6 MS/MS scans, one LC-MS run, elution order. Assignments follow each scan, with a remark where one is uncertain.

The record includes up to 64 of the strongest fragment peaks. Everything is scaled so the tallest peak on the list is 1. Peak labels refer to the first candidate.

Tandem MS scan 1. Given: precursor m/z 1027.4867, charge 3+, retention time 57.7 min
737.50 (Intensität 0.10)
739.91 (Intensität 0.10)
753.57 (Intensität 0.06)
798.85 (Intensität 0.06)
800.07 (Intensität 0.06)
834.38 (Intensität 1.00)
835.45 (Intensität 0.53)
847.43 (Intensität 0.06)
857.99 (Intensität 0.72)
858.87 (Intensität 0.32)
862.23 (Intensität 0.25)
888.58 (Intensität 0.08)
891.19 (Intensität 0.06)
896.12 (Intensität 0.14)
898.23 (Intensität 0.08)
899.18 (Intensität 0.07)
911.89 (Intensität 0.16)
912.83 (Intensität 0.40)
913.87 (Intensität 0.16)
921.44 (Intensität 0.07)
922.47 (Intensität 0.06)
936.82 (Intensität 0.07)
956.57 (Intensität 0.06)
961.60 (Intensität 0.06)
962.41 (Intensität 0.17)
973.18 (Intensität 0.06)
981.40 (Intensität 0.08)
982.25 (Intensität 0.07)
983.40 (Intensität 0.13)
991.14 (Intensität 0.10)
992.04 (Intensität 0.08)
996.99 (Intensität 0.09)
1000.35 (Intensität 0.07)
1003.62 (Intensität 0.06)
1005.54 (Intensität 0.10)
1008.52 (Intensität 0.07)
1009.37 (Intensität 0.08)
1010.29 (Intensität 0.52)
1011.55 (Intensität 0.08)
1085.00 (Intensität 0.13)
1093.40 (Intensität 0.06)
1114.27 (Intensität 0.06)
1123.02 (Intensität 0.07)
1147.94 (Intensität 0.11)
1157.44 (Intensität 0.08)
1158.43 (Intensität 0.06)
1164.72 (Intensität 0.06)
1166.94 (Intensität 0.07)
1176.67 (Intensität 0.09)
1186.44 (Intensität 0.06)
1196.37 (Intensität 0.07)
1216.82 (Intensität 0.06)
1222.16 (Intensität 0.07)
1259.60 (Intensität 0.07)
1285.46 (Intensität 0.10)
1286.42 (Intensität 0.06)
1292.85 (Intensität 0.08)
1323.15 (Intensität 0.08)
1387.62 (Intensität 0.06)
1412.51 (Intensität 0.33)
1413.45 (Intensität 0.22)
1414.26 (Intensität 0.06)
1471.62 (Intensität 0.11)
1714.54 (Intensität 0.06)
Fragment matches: 1010.29 y9 | 1157.44 y10 | 1285.46 y12 | 737.50 y14²⁺ | 834.38 y16²⁺ | 1085.00 y21²⁺ | 1412.51 b14 | 847.43 b17²⁺ | 962.41 b20²⁺ | 1176.67 b24²⁺ | 898.23 b18²⁺ or y26³⁺ | 1158.43 y10 isotope | 1286.42 y12 isotope | 1413.45 b14 isotope
Peptide: VSTVHSMAVLGQSDPPSTGAFNPAYADTMK picked at isotope +1
Probability correct: 0.45
Close rivals: VSTVHSMAVLGQ(+0.98)SDPPSTGAFNPAYADTMK - 0.35; anything else - 0.20
The 1 Da shift has two readings: isotope or deamidation.

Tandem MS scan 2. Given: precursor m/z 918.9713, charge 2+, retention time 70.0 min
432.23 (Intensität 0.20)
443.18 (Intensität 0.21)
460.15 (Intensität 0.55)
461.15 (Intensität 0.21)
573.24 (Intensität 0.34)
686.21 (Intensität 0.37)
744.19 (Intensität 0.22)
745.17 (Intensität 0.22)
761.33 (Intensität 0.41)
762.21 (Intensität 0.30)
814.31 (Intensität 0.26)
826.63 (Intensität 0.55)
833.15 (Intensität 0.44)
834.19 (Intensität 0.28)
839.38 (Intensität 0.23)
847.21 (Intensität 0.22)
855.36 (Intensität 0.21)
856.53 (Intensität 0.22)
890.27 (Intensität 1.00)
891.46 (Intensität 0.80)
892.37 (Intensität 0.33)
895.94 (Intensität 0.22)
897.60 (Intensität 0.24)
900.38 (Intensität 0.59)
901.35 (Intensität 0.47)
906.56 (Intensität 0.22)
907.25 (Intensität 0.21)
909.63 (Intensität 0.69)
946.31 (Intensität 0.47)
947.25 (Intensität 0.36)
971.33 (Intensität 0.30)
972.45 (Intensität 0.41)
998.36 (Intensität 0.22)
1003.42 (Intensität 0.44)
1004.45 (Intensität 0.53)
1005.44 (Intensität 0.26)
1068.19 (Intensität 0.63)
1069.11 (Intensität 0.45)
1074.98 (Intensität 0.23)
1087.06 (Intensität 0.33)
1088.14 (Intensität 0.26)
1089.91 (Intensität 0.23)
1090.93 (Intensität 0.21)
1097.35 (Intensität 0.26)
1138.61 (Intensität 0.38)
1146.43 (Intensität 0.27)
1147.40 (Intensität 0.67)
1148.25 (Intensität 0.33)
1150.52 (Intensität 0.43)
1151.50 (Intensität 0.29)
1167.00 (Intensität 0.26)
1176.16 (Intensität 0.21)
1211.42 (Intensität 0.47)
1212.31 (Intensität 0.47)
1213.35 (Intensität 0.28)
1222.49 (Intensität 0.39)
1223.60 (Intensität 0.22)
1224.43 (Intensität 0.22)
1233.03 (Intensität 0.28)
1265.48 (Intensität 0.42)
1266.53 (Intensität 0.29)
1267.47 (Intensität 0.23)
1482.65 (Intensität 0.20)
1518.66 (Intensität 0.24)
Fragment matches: 432.23 y4 | 761.33 y7 | 890.27 y8 | 1003.42 y9 | 1150.52 y10 | 1265.48 y11 | 443.18 b4 | 686.21 b7 | 833.15 b8 | 946.31 b9 | 744.19 y7-NH3 | 909.63 p-H2O²⁺ | 834.19 b8 isotope | 947.25 b9 isotope | 1151.50 y10 isotope | 1266.53 y11 isotope
Peptide: AIEEGADFIETDILATK picked at isotope +1
Probability correct: 0.99
Close rivals: none in contention
Chemical formula: C81H130N18O30; Bond coverage: 7 of 16

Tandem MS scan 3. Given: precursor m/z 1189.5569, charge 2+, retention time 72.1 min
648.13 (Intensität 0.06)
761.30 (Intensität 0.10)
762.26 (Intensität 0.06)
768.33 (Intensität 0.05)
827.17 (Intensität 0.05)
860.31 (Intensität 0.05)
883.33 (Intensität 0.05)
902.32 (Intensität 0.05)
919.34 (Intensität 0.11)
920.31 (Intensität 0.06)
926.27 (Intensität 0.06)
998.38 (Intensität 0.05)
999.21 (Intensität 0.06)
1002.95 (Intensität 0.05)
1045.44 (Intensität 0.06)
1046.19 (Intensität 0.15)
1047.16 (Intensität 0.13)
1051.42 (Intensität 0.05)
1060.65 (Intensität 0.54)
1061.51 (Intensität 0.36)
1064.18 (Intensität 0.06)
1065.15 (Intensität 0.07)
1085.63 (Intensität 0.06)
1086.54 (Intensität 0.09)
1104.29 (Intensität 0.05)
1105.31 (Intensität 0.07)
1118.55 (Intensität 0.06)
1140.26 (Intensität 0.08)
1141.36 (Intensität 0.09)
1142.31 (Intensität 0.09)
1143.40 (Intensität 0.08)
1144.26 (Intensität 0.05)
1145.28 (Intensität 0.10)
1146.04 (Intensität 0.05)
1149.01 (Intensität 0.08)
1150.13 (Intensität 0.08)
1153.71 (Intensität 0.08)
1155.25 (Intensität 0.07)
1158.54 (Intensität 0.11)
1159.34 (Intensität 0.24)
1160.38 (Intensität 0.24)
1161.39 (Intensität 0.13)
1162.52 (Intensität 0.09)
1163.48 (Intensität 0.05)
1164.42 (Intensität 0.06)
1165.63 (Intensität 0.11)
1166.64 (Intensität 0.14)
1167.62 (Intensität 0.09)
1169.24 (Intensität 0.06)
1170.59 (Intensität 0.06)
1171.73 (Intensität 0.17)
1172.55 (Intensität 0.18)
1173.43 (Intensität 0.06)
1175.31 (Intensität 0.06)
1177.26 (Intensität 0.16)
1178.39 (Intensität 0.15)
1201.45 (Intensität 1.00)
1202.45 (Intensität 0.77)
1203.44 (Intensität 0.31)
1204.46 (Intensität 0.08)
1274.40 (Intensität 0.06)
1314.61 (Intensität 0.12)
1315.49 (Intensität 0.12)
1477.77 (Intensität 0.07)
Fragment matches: 648.13 y6 | 761.30 y7 | 860.31 y8 | 1201.45 y11 | 1314.61 y12 | 1477.77 y13 | 1060.65 y19²⁺ | 1064.18 b9 | 1177.26 b10 | 1274.40 b11 | 1086.54 y10-H2O | 883.33 b8-H2O | 1046.19 b9-H2O | 1159.34 b10-H2O | 762.26 y7 isotope | 1178.39 b10 isotope | 1202.45 y11 isotope | 1315.49 y12 isotope
Peptide: EEPNTSDQYLPPFVIVDDN(+0.98)GK
Probability correct: 0.80
Close rivals: anything else - 0.20

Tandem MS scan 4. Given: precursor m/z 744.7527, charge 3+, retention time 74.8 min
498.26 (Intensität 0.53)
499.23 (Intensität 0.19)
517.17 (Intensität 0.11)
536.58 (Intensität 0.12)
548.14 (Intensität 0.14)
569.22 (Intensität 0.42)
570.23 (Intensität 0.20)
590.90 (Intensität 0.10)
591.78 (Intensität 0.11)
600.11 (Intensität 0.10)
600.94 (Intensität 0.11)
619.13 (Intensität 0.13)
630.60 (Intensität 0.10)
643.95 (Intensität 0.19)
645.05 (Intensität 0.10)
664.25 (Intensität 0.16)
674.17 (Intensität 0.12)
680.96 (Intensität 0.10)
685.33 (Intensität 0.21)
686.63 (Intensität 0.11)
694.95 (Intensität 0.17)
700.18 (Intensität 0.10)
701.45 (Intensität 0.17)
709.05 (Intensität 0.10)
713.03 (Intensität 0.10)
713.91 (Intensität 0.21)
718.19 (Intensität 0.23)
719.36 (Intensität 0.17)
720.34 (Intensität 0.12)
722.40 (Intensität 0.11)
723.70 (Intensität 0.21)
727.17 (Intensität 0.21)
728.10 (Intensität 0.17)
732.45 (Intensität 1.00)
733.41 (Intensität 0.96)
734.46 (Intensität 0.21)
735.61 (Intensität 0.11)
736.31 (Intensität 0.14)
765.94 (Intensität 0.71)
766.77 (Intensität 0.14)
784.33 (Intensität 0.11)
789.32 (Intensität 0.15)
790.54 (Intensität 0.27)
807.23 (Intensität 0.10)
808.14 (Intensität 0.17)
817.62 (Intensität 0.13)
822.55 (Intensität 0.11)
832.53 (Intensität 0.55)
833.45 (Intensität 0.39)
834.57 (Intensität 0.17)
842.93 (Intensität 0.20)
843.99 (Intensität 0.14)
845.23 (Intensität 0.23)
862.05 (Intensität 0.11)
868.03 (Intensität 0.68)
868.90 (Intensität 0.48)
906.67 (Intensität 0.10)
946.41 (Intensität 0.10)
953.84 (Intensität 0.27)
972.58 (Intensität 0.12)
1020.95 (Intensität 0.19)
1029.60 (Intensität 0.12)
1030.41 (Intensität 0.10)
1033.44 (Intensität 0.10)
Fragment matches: 498.26 y4 | 569.22 y5 | 732.45 y6 | 946.41 y8 | 1033.44 y9 | 590.90 y10²⁺ | 664.25 b6 | 822.55 b8 | 643.95 b12²⁺ | 832.53 b15²⁺ | 868.03 b16²⁺ | 1029.60 b19²⁺ or y19-H2O²⁺ | 499.23 y4 isotope | 570.23 y5 isotope
Peptide: RVPIVVTGN(+0.98)DFSTLYAPLIR
Probability correct: 0.95
Close rivals: none in contention
Chemical formula: C103H166N26O29; Bond coverage: 8 of 19

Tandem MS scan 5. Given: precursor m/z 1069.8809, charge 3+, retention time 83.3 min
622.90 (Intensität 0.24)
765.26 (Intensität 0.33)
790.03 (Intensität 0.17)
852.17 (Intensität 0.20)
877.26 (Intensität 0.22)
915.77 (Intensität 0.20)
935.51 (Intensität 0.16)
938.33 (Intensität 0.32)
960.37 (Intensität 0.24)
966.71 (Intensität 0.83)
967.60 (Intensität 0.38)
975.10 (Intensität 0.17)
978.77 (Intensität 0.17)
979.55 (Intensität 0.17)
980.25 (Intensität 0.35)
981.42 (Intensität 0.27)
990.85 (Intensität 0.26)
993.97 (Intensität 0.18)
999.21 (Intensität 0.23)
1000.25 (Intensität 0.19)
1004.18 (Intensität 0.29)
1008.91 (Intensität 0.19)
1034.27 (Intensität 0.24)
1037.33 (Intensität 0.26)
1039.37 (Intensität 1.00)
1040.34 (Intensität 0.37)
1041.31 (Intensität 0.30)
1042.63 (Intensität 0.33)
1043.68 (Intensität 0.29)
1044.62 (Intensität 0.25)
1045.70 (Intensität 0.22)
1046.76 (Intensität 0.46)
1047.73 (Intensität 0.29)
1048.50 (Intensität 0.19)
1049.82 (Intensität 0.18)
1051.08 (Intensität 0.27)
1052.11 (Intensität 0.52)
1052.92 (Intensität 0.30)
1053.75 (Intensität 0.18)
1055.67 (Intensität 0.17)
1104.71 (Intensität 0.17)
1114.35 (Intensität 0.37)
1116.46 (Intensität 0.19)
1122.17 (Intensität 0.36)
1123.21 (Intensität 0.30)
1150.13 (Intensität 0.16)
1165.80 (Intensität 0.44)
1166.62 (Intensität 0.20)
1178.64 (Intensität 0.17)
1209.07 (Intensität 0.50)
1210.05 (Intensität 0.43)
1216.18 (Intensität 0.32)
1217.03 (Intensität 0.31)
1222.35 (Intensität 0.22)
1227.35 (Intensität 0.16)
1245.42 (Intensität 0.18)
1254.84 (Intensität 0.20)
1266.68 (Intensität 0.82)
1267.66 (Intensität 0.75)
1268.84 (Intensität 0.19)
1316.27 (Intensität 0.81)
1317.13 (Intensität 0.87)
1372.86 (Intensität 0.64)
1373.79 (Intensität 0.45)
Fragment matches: 790.03 y13²⁺ | 938.33 y16²⁺ | 966.71 y17²⁺ | 1122.17 y20²⁺ | 1165.80 y21²⁺ | 1209.07 y22²⁺ | 1266.68 y23²⁺ | 1316.27 y24²⁺ | 1372.86 y25²⁺ | 915.77 y25³⁺ | 877.26 b8 | 1114.35 b21²⁺ | 1227.35 b23-H2O²⁺
Peptide: YDAIIVDSSDPVGPAQELVEKPFFETIAR picked at isotope +1
Probability correct: 0.90
Close rivals: none in contention
Chemical formula: C146H224N34O47; Bond coverage: 10 of 28

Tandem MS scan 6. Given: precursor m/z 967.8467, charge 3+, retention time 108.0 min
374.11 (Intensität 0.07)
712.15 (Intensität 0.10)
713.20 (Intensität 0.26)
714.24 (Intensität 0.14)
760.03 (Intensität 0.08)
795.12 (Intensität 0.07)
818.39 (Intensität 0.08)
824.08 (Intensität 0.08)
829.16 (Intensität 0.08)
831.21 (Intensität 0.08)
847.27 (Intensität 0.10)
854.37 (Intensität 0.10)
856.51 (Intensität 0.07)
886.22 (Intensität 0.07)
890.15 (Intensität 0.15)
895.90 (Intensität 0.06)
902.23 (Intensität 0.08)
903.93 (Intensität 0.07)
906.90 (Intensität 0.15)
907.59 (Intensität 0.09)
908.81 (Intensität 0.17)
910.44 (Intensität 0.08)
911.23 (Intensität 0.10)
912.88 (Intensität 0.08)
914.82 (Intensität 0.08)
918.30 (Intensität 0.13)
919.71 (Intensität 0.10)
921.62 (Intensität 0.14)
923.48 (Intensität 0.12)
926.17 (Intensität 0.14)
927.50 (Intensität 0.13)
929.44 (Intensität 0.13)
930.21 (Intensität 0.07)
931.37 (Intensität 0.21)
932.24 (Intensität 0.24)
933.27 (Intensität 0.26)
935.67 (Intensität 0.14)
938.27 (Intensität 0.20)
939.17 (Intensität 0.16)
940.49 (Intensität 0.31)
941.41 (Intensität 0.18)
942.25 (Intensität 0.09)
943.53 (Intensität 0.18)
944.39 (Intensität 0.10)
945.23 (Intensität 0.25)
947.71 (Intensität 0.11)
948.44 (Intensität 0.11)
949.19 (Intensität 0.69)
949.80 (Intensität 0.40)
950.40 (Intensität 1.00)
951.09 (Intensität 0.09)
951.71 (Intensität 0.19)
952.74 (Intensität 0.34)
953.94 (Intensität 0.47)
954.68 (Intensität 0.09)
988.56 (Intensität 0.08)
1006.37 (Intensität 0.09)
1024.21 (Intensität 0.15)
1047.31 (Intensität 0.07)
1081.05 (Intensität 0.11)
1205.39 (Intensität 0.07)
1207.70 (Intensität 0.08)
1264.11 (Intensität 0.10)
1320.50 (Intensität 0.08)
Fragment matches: 374.11 y3 | 1006.37 y8 | 911.23 y16²⁺ | 1024.21 y18²⁺ | 1081.05 y19²⁺ | 948.44 b17²⁺ | 1207.70 b21²⁺ | 1264.11 b22²⁺ | 988.56 y8-H2O | 902.23 y16-H2O²⁺ | 923.48 a8 | 854.37 b7 or y15²⁺
Peptide: FETLSYLPELSETSLLAEVQYLLNK picked at isotope +1
Probability correct: 0.45
Close rivals: IMAKRLQPWLPEIVSDTQSAFVSER - 0.15; anything else - 0.40
The evidence is split between these peptides.

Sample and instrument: The digesting enzyme was trypsin. Fragmentation was carried out by CID. Fragment m/z values are accurate only to about 0.5.